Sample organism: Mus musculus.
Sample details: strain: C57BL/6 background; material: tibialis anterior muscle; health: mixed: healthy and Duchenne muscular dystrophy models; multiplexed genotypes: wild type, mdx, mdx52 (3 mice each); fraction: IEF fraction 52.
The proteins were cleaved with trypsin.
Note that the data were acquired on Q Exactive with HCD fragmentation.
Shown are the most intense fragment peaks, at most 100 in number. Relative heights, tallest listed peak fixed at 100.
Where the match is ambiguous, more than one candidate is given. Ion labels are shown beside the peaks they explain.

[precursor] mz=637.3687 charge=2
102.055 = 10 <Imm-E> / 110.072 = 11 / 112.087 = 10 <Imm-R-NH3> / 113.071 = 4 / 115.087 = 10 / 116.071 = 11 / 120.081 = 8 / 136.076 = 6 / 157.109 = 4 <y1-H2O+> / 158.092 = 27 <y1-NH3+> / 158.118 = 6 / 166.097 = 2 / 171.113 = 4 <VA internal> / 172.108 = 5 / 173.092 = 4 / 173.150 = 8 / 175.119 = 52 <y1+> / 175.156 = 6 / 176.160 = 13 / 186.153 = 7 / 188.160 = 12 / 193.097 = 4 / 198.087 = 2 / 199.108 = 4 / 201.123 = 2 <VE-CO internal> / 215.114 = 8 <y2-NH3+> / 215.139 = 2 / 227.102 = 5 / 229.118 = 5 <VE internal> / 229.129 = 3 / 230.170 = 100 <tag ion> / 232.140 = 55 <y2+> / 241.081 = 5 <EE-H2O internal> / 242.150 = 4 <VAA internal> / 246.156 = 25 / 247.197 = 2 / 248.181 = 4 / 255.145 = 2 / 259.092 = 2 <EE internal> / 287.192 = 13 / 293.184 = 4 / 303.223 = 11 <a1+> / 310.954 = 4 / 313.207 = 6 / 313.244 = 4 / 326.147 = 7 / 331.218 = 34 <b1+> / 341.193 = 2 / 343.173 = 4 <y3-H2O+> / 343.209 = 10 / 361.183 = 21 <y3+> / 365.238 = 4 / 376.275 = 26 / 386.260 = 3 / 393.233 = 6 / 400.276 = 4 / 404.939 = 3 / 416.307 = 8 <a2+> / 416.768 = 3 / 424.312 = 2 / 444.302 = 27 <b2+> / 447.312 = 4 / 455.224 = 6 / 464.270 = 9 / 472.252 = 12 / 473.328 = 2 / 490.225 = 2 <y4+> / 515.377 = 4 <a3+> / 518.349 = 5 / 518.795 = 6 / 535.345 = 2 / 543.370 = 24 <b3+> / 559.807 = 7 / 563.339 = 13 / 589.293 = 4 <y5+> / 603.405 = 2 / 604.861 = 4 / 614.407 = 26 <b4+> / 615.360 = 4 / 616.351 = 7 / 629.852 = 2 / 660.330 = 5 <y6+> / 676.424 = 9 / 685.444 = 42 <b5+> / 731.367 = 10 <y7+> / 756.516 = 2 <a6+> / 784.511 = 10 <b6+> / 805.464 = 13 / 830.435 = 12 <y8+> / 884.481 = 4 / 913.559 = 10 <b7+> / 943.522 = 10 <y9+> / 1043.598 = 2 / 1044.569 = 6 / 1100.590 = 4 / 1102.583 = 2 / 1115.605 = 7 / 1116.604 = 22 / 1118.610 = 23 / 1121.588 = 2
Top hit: [TMT6plex]-TIVAAVEEGR
Probability: 99%
PTMs: a TMT 6/10/11-plex tag on the N-terminus; Monoisotopic mass: 1272.7241 Da; Precursor mass error: -0.9 ppm; Intensity explained: 55%; Measured neutral mass: 1272.723 Da